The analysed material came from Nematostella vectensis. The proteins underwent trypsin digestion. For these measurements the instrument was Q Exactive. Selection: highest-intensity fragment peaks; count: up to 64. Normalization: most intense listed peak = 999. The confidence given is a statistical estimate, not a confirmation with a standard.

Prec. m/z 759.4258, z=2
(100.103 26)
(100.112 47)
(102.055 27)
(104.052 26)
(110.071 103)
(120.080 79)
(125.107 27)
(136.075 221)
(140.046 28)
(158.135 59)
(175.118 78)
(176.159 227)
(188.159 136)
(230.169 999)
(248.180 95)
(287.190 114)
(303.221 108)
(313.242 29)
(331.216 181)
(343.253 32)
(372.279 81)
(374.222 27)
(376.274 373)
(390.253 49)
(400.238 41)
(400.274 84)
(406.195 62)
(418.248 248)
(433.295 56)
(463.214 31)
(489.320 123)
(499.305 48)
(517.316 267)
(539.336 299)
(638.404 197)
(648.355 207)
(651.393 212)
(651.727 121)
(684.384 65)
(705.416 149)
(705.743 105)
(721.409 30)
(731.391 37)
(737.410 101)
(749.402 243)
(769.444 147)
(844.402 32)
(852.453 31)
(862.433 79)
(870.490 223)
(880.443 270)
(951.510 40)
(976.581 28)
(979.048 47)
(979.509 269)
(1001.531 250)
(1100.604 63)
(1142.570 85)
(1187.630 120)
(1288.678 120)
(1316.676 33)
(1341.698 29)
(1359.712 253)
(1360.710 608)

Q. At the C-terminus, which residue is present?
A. Lysine, i.e. K.

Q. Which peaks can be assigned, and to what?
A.
| m/z | ion |
|---|---|
| 104.052 | imm M |
| 136.075 | imm Y |
| 230.169 | whole tag |
| 303.221 | a1 |
| 331.216 | b1 |
| 376.274 | y1 |
| 390.253 | a2 |
| 400.238 | b2-H2O |
| 418.248 | b2 |
| 489.320 | a3 |
| 499.305 | b3-H2O |
| 517.316 | b3 |
| 539.336 | y2 |
| 638.404 | y3 |
| 648.355 | b4 |
| 721.409 | a5 |
| 731.391 | b5-H2O |
| 749.402 | b5 |
| 769.444 | y4 |
| 852.453 | a6 |
| 862.433 | b6-H2O |
| 870.490 | y5 |
| 880.443 | b6 |
| 951.510 | a7 |
| 979.509 | b7 |
| 1001.531 | y6 |
| 1100.604 | y7 |
| 1142.570 | b8 |
| 1187.630 | y8 |

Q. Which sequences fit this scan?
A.
- [TMT6plex]-TSVMTMVYK[TMT6plex], almost certain, 99%

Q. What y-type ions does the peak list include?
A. y1, y2, y3, y4, y5, y6, y7 and y8.